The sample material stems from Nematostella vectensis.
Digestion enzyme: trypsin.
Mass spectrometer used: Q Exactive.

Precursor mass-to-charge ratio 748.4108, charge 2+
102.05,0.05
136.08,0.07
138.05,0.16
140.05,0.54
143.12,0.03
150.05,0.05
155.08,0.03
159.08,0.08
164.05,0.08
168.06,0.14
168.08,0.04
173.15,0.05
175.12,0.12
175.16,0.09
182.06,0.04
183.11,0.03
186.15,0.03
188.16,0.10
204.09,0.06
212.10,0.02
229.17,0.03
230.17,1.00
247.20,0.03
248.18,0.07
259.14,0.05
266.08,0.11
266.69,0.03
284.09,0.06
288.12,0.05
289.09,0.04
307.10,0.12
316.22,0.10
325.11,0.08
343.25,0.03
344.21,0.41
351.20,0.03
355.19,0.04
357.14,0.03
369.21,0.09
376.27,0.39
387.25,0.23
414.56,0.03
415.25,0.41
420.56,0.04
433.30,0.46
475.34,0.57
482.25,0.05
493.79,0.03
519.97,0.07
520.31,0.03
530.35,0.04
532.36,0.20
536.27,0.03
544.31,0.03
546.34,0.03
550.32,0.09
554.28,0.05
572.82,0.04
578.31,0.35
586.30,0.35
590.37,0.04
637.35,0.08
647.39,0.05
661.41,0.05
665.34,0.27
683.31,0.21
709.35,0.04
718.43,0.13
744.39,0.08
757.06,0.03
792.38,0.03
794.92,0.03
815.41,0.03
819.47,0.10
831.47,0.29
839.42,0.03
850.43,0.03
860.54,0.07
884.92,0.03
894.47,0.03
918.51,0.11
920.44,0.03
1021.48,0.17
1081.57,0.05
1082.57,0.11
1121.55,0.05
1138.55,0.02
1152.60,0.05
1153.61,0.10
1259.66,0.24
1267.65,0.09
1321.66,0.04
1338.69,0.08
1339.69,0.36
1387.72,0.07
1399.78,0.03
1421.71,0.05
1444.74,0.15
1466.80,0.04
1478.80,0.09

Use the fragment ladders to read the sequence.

In neutral form, the 2+ precursor at m/z 748.4108 has a mass of 1494.807 Da.

Take water plus a proton (19.018) as the start and read the y series from the C-terminus:
y1 376.27: +357.25 = K(+229.16)
y2 475.34: +99.07 = V
y3 590.37: +115.03 = D
y4 647.39: +57.02 = G
y6 831.47: +184.08 = possibly P + S
y7 918.51: +87.04 = S
y8 1081.57: +163.06 = Y
y9 1152.60: +71.03 = A
Remainder from the last y ion to MH+: 343.21 = N with the terminal +229.16

b ladder as read from the N-terminus, with a proton (1.007) as the base:
b1 344.21: +343.20 = N with the terminal +229.16
b2 415.25: +71.04 = A
b3 578.31: +163.06 = Y
b4 665.34: +87.03 = S
b 1021.48: +356.14 = unidentified residues
The whole peptide (MH+ - H2O) lies 456.32 above the last b ion, matching possibly K(+229.16) + V

These singly charged ions give only part of the sequence: [+229.1629]-NAYS<184.08>GDVK[+229.1629].

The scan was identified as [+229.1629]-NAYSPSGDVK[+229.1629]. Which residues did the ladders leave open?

Gap 184.08 -> PS (184.085)
Total: 1494.808 Da calculated, 1494.807 Da from the precursor.

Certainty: firm, 99%
Fragment ions:
- Y immonium, 136.08
- tag ion, 230.17
- a1, 316.22
- b1, 344.21
- PSGD internal, 357.14
- y1, 376.27
- a2, 387.25
- b2, 415.25
- y2, 475.34
- a3, 550.32
- b3, 578.31
- y3, 590.37
- a4, 637.35
- y4, 647.39
- b4, 665.34
- b5-H2O, 744.39
- y6, 831.47
- y7, 918.51
- b8, 1021.48
- y8, 1081.57
- y9, 1152.60